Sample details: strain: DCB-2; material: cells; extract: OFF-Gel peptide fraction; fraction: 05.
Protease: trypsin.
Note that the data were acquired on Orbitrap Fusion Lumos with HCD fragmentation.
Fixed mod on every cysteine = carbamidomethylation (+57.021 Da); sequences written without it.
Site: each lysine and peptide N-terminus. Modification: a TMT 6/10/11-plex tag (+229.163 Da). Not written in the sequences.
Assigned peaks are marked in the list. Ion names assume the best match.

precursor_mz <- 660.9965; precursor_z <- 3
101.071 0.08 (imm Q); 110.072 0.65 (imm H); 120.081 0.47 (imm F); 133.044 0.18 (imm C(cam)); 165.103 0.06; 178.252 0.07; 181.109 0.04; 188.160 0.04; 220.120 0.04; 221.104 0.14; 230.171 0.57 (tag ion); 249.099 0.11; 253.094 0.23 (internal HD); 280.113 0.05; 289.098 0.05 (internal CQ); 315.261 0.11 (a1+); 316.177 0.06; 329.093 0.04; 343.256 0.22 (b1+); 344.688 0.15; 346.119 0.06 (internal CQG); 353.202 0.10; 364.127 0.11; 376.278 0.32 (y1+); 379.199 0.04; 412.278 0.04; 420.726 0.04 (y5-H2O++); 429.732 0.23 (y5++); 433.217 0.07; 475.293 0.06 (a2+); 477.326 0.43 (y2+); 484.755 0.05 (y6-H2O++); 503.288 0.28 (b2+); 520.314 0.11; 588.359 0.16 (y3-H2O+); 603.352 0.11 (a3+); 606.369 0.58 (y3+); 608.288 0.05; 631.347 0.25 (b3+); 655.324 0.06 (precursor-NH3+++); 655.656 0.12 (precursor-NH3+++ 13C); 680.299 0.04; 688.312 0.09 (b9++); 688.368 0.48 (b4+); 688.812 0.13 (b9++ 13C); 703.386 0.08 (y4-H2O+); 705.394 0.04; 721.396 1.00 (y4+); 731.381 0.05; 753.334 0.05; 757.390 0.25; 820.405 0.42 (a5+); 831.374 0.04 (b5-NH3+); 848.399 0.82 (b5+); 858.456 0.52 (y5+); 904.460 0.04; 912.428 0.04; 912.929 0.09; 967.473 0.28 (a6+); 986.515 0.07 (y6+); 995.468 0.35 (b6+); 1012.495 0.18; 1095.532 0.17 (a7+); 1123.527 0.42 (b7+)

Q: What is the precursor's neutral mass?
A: 1979.968 Da, i.e. (m/z − 1.00728) × 3.

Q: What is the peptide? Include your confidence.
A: LCQGCFQHDETK (near certain, 99%)

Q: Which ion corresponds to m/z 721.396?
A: The ion observed at m/z 721.396 is y4+. It represents the last 4 residues (DETK), charge 1+.